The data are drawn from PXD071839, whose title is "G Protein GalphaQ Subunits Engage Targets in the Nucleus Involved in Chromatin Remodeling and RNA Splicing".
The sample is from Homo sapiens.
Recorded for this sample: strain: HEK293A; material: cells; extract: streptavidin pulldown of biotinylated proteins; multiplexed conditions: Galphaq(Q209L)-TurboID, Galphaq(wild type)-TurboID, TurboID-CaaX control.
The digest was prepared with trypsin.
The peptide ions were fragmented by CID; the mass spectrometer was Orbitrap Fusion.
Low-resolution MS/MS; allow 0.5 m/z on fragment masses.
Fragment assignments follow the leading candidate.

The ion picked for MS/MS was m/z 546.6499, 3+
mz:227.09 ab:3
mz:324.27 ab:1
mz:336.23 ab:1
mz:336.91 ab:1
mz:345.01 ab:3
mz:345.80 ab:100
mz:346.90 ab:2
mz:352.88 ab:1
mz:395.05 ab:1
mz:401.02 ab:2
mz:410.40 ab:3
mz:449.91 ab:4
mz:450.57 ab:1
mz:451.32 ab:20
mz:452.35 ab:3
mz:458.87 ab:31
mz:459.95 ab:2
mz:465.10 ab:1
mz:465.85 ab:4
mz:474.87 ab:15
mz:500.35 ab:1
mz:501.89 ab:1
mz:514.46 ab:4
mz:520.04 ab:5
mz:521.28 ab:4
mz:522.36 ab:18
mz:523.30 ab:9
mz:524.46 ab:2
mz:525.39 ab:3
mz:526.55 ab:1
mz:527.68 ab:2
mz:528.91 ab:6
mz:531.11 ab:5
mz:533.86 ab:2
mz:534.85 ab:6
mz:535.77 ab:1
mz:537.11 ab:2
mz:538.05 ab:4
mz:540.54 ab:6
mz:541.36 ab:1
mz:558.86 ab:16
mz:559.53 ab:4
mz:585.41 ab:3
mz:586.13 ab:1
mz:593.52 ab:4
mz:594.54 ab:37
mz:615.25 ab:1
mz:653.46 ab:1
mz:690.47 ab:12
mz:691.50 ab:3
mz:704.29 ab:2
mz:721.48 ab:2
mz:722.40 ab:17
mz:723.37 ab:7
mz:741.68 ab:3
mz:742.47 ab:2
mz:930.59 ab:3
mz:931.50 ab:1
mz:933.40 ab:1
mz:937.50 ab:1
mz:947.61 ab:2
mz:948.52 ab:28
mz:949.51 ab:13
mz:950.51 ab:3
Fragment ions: [(345.80, "y4++"), (594.54, "b10++"), (458.87, "y6++"), (948.52, "b7"), (451.32, "y1"), (522.36, "y2"), (722.40, "b5"), (558.86, "b9++"), (474.87, "b7++"), (949.51, "b7 13C"), (690.47, "y4"), (723.37, "b5 13C"), (593.52, "y3"), (465.85, "b7-H2O++"), (452.35, "y1 13C"), (585.41, "b10-H2O++"), (691.50, "y4 13C"), (930.59, "b7-H2O"), (931.50, "b7-H2O 13C")]
Proposed peptide: (tmtpro)-SVSGSPEPAAK(tmtpro) (99%)
Theoretical neutral mass: 1636.9281 Da
Error: -0.2 ppm
Intensity explained: 74%
Cleavages seen: 5 of 10
Protein match: Serine/arginine repetitive matrix protein 1 (SRRM1, Q8IYB3)